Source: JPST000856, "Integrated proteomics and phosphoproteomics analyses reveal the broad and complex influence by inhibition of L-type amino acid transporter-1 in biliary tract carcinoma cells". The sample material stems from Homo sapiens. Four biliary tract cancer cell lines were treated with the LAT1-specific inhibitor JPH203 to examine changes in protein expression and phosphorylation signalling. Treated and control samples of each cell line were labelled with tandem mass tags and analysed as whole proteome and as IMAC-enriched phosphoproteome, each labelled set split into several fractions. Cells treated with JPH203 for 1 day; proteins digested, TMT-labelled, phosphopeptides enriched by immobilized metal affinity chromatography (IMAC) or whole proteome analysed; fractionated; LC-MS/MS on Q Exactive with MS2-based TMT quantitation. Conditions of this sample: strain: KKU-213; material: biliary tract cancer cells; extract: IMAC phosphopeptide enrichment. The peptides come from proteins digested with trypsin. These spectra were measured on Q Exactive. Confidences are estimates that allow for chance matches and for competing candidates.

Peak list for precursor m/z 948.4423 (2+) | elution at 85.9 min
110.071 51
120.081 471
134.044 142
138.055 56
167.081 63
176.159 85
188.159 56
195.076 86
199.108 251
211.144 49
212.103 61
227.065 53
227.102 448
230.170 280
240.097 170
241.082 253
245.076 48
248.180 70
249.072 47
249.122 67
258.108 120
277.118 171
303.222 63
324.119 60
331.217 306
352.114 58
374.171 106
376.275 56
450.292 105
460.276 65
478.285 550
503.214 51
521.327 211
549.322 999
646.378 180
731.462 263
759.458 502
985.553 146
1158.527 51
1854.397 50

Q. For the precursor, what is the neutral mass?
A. By the relation M = (m/z − 1.00728) × 2, M is 1894.870 Da.

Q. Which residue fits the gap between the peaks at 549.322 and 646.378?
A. A gap of 97.056 fits proline (P), residue mass 97.053.

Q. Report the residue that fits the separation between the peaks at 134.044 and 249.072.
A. Gap of 115.028 observed, consistent with residue mass 115.027 for aspartate (D).

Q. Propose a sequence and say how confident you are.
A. [TMT6plex]-TFAPLPEFEQEEDD
Match confidence: 99%

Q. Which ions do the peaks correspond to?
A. 549.32: b3, 478.29: b2, 759.46: b5, 120.08: immonium F, 227.10: internal PE, 331.22: b1, 230.17: whole tag, 731.46: a5, 199.11: internal PE-CO, 521.33: a3, 646.38: b4, 277.12: internal EF, 240.10: internal EQ-H2O, 985.55: b7, 134.04: y1, 258.11: internal EQ, 374.17: internal PEF, 450.29: a2, 249.12: internal EF-CO, 460.28: b2-H2O, 303.22: a1, 227.07: internal ED-H2O, 503.21: internal PEFE, 211.14: internal PL, 245.08: internal ED, 249.07: y2